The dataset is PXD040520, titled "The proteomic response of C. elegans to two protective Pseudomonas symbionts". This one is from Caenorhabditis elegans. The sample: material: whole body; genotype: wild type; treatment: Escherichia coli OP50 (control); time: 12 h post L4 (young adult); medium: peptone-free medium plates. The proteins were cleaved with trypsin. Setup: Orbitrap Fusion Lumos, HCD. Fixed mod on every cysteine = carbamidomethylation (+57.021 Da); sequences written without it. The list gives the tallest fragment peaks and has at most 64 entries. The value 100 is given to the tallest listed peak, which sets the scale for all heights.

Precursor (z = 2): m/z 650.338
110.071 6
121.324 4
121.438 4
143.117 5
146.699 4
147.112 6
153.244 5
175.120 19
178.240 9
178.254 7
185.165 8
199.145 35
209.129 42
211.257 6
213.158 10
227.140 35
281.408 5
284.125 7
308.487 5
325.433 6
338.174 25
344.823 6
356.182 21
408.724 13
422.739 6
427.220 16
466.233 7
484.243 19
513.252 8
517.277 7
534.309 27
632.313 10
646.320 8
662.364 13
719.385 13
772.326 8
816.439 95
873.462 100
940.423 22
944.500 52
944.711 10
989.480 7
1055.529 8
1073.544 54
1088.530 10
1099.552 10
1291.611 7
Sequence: [Delta:H(2)C(2)]-VTEAGPGGAPVYR (probable, 85%)
Monoisotopic mass: 1298.6619 Da | Explained intensity: 74% | Backbone bonds with an ion: 8 of 12 | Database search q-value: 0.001 | Organism: Caenorhabditis elegans | Precursor neutral mass: 1298.661 Da
Assigned peaks: y1 (175.120), a2 (199.145), b2-H2O (209.129), b2 (227.140), b3-H2O (338.174), b3 (356.182), y8++ (408.724), b4 (427.220), b5-H2O (466.233), b5 (484.243), y4-NH3 (517.277), y4 (534.309), y6 (662.364), y7 (719.385), y8 (816.439), y9 (873.462), y10 (944.500), y11-H2O (1055.529), y11 (1073.544)